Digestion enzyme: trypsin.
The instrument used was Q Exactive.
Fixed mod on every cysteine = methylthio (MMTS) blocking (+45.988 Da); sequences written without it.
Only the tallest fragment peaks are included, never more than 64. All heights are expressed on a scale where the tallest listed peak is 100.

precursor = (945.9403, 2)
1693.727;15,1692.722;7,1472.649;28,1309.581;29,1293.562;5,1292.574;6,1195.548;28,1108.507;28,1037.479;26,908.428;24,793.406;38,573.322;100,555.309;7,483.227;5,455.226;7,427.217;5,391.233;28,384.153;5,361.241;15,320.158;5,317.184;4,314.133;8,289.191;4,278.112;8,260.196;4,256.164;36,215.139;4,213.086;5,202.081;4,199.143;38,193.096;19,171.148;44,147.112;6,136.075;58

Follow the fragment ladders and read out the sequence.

The precursor m/z of 945.9403 at charge 2+ translates to a neutral mass of 1889.866 Da.

With water plus a proton (19.018) as the starting point, the y ladder from the C-terminus reads:
y1 147.112: +128.094 = K
y2 260.196: +113.084 = L/I
y3 361.241: +101.045 = T
y5 573.322: +212.081 = a mass that would fit D + P
y7 793.406: +220.084 = a mass that would fit G + Y
y8 908.428: +115.022 = D
y9 1037.479: +129.051 = E
y10 1108.507: +71.028 = A
y11 1195.548: +87.041 = S
y12 1309.581: +114.033 = N
y13 1472.649: +163.068 = Y
y15 1692.722: +220.073 = a mass that would fit G + Y
From the last y ion to the whole peptide (MH+): 198.15 = a gap consistent with V + V

Series: b; read from: N-terminus; start: a proton (1.007):
b2 199.143: +198.136 = a gap consistent with V + V
b3 256.164: +57.021 = G

The complement of y 1472.649 lies 163.07 from b 256.164: Y

Result: (198.136 Da)GYYNSAED(220.084 Da)(212.081 Da)TLK, incomplete where a mass is shown. L = Leu or Ile.

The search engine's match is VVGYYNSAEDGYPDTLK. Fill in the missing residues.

The gap of 198.136 is VV, calculated 198.137.
The gap of 220.084 is GY, calculated 220.085.
The gap of 212.081 is PD, calculated 212.080.
Its calculated mass is 1889.868 Da, and the precursor gives 1889.866.

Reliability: 0.99
Assignments: Imm-Y 136.075; y1 147.112; a2 171.148; b2 199.143; int. NS 202.081; int. PD 213.086; int. TL 215.139; b3 256.164; y2 260.196; int. YN 278.112; int. PDT 314.133; int. VGY 320.158; y3 361.241; int. GYY 384.153; int. PDTL 427.217; y5-H2O 555.309; y5 573.322; y7 793.406; y8 908.428; y9 1037.479; y10 1108.507; y11 1195.548; y12-NH3 1292.574; y12 1309.581; y13 1472.649; y15 1692.722